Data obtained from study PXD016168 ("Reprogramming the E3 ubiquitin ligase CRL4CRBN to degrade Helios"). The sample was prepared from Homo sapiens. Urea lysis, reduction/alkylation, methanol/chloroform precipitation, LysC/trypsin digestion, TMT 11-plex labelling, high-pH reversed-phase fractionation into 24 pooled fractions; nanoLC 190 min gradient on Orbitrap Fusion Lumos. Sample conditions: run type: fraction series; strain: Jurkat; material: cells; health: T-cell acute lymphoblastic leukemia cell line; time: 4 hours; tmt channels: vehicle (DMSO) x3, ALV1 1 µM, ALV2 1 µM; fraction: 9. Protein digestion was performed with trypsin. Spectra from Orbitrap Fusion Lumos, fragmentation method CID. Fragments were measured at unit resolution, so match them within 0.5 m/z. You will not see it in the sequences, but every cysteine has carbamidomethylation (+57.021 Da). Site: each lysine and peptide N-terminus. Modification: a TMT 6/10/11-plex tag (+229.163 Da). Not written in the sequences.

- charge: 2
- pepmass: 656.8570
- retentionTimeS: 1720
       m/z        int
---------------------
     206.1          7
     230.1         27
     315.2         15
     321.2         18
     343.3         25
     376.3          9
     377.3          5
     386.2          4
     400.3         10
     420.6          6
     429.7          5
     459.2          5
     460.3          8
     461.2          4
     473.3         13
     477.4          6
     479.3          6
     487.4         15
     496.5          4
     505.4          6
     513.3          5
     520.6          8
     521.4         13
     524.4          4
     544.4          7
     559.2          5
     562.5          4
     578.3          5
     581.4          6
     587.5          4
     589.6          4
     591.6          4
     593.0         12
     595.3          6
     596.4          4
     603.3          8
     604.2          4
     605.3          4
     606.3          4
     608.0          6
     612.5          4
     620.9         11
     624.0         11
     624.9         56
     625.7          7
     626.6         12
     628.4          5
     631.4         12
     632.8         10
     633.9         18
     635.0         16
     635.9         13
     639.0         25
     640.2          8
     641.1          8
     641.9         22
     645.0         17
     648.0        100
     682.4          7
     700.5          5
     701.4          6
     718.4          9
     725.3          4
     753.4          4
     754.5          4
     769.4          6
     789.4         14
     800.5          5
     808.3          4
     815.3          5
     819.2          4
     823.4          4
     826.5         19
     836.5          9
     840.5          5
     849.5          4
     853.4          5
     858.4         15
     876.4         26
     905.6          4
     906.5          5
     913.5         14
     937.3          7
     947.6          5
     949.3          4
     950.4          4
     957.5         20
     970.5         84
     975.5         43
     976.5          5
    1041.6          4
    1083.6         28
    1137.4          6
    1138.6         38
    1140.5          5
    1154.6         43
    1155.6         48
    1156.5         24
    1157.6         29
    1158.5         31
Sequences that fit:
- LGSGSSASVYR	near certain
Chemical formula: C53[13C]4H94N15[15N]O19 | Calculated monoisotopic mass: 1311.6986 Da | Explained intensity: 41% | Cleavages seen: 10 of 10 | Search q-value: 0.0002 | Source protein: Serine/threonine-protein kinase Kist (UHMK1, Q8TAS1) | Measured neutral mass: 1311.699 Da | Residues the ladder does not order: none
Assigned peaks:
| m/z | ion |
|---|---|
| 315.2 | a1 |
| 321.2 | y2-NH3 |
| 343.3 | b1 |
| 400.3 | b2 |
| 459.2 | a3 |
| 487.4 | b3 |
| 524.4 | y4 |
| 544.4 | b4 |
| 578.3 | y5-NH3 |
| 595.3 | y5 |
| 631.4 | b5 |
| 648.0 | p-H2O++ |
| 682.4 | y6 |
| 700.5 | b6-H2O |
| 718.4 | b6 |
| 769.4 | y7 |
| 789.4 | b7 |
| 808.3 | y8-H2O |
| 826.5 | y8 |
| 858.4 | b8-H2O |
| 876.4 | b8 |
| 913.5 | y9 |
| 957.5 | b9-H2O |
| 970.5 | y10 |
| 975.5 | b9 |
| 976.5 | b9 13C |
| 1138.6 | b10 |